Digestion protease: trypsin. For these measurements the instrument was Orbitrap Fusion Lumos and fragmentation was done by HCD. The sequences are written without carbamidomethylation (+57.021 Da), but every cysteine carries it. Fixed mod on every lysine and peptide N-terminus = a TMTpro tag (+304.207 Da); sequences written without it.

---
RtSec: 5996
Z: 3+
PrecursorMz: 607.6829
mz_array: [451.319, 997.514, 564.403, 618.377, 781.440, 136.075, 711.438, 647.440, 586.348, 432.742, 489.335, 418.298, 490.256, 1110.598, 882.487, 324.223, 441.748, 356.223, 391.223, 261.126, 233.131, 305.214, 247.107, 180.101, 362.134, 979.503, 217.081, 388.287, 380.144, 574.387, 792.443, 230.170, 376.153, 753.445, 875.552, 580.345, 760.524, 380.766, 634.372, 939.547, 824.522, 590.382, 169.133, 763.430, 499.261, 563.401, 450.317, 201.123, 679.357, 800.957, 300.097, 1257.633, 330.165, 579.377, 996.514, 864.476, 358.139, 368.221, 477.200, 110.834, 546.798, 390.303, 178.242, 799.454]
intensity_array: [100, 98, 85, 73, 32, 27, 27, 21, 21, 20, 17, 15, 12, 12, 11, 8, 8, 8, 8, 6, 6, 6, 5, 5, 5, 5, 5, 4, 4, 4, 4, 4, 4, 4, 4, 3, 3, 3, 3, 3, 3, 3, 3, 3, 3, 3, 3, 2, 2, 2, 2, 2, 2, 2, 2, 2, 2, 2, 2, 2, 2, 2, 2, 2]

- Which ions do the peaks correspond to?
  451.32 = y1, 564.40 = y2, 711.44 = y3, 356.22 = y3 2+, 824.52 = y4, 939.55 = y5, 418.30 = b1, 489.34 = b2, 618.38 = b3, 781.44 = b4, 882.49 = b5, 997.51 = b6, 1110.60 = b7, 1257.63 = b8, 647.44 = y3-CH4SO, 324.22 = y3-CH4SO 2+, 760.52 = y4-CH4SO, 875.55 = y5-CH4SO, 763.43 = b4-H2O, 864.48 = b5-H2O, 979.50 = b6-H2O, 390.30 = a1, 590.38 = a3, 753.45 = a4, 586.35 = prec-CH4SO 3+, 217.08 = TD internal, 233.13 = LM(ox)-CO internal, 261.13 = LM(ox) internal, 330.17 = TDL internal, 362.13 = YTD-H2O internal, 376.15 = DLM(ox) internal, 380.14 = YTD internal, 477.20 = TDLM(ox) internal, 136.08 = Imm-Y, 305.21 = whole tag

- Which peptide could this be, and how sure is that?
  LAEYTDLM(ox)LK
Confidence: 99%

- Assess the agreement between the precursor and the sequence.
  Computed m/z 607.6823, giving +1.0 ppm error.

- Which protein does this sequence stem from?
  Calbindin (CALB1, P05937), residues 143 to 152.

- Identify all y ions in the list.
  y1, y2, y3, y4 and y5.